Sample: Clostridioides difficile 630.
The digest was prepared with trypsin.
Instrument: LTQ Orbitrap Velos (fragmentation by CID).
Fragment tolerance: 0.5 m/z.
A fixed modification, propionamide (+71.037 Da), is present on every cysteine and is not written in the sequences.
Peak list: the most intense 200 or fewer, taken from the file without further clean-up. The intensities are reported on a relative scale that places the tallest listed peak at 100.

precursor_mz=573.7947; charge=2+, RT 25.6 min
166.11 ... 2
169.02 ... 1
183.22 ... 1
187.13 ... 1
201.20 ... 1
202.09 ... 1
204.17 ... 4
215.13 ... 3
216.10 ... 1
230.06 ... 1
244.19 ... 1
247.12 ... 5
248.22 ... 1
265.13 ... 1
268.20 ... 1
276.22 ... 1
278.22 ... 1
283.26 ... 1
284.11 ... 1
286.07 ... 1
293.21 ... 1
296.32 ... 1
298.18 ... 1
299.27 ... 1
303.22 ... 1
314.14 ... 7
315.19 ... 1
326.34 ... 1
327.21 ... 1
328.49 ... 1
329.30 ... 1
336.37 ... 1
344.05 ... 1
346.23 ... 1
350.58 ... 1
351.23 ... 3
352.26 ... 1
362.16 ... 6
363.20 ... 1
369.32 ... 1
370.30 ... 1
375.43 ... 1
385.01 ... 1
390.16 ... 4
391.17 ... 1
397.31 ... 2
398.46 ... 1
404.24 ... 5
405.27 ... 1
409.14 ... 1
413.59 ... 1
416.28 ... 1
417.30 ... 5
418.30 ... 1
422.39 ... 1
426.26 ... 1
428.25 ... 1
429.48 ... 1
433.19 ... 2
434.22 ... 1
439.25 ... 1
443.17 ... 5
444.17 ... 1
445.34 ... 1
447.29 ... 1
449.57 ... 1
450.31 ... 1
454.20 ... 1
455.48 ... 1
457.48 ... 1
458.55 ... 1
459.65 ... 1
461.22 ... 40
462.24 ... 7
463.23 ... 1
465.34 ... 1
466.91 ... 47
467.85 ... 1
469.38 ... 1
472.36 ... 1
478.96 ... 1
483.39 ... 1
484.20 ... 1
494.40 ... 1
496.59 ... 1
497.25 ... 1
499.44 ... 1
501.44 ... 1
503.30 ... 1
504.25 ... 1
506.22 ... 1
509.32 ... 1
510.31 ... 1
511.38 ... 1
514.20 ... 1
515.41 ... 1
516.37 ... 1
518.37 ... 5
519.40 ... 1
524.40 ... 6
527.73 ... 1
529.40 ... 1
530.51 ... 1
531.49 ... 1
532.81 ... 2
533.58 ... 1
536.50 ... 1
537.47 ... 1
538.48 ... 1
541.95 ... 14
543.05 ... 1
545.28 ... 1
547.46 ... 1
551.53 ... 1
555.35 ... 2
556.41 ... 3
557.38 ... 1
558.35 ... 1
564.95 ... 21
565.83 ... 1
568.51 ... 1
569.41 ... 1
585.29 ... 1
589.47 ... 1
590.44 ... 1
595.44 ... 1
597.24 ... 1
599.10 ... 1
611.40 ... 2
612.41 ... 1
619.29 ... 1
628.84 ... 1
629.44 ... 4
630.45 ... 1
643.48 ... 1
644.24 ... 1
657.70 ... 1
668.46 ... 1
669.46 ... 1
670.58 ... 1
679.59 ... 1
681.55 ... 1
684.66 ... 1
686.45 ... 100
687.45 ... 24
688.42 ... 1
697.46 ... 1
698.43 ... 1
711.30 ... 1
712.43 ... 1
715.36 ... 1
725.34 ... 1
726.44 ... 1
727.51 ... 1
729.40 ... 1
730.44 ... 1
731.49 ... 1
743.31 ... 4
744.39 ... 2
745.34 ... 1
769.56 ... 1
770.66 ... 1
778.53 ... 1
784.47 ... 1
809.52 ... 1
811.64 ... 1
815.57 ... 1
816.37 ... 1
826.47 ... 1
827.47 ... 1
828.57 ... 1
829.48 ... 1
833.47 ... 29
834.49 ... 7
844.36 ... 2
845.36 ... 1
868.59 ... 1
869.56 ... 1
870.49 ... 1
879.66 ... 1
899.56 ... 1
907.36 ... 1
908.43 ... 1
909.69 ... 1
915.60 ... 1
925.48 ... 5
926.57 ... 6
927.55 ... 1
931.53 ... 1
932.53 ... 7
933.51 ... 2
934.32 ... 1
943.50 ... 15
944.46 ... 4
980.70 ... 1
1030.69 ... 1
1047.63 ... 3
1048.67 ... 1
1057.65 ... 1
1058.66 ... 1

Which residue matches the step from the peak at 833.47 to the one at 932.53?
A residue mass of 99.07, that of valine (V), matches the observed gap of 99.06.

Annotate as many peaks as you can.
| m/z | ion |
|---|---|
| 204.17 | y2 |
| 404.24 | y4 |
| 518.37 | y5 |
| 686.45 | y7 |
| 833.47 | y8 |
| 417.30 | y8^2 |
| 932.53 | y9 |
| 466.91 | y9^2 |
| 1047.63 | y10 |
| 524.40 | y10^2 |
| 215.13 | b2 |
| 314.14 | b3 |
| 461.22 | b4 |
| 629.44 | b6 |
| 743.31 | b7 |
| 844.36 | b8 |
| 943.50 | b9 |
| 443.17 | b4-H2O |
| 611.40 | b6-H2O |
| 925.48 | b9-H2O |
| 926.57 | b9-NH3 |
| 433.19 | a4 |
| 564.95 | precursor-H2O^2 |
| 405.27 | y4 M+1 |
| 444.17 | b4-H2O M+1 |
| 462.24 | b4 M+1 |
| 519.40 | y5 M+1 |
| 612.41 | b6-H2O M+1 |
| 630.45 | b6 M+1 |
| 687.45 | y7 M+1 |
| 744.39 | b7 M+1 |
| 834.49 | y8 M+1 |
| 845.36 | b8 M+1 |
| 927.55 | b9-NH3 M+1 |
| 933.51 | y9 M+1 |
| 944.46 | b9 M+1 |
| 1048.67 | y10 M+1 |

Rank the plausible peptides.
VDVM[Oxidation]PANTVKG (near certain)